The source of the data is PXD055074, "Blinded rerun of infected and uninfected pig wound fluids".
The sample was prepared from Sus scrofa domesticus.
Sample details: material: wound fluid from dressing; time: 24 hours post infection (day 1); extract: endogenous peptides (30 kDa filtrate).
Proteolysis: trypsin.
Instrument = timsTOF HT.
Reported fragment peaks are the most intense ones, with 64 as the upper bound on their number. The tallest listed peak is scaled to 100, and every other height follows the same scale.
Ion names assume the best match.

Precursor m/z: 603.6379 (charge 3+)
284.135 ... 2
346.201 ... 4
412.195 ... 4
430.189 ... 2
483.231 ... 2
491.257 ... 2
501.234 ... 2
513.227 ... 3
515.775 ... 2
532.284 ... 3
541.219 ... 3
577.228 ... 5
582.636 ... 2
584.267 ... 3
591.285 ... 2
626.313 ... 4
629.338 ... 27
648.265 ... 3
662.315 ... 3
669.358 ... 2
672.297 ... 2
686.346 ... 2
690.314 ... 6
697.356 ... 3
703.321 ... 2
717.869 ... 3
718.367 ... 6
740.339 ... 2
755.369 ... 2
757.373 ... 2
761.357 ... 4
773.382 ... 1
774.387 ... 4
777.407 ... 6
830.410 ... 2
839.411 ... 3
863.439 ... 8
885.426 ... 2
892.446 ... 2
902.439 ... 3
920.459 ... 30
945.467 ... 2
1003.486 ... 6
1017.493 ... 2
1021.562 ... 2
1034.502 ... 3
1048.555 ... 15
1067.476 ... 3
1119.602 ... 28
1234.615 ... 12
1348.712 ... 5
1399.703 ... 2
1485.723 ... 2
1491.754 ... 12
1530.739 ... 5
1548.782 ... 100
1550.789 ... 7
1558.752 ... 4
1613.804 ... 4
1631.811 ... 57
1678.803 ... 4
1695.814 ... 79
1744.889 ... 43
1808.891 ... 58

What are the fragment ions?
532.28 = y(4), 629.34 = y(5), 863.44 = y(7), 920.46 = y(8), 1048.56 = y(9), 1119.60 = y(10), 1234.62 = y(11), 717.87 = y(13)²⁺, 1491.75 = y(14), 1548.78 = y(15), 1695.81 = y(16), 690.31 = b(7), 761.36 = b(8), 902.44 = y(8)-H2O, 515.78 = y(9)-H2O²⁺, 1631.81 = y(16)-CH4SO, 1678.80 = y(16)-NH3, 839.41 = y(16)-H2O²⁺, 626.31 = b(7)-CH4SO, 672.30 = b(7)-H2O, 1399.70 = b(14)-CH4SO, 662.32 = a(7), 1808.89 = p, 412.20 = internal PWQ, 483.23 = internal PWQA

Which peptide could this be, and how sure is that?
IM[+15.9949]GGSLDAKGSFPWQAK
Match probability: 99%

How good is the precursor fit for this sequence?
The deviation from the calculated m/z of 603.6382 is -0.5 ppm.

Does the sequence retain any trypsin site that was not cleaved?
1, on the C-terminal side of K9.

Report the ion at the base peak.
That's y(15) at m/z 1548.782, in other words the last 15 residues (GGSLDAKGSFPWQAK), charge 1+.

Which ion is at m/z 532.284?
What appears at m/z 532.284 is y(4), namely the last 4 residues (WQAK), charge 1+.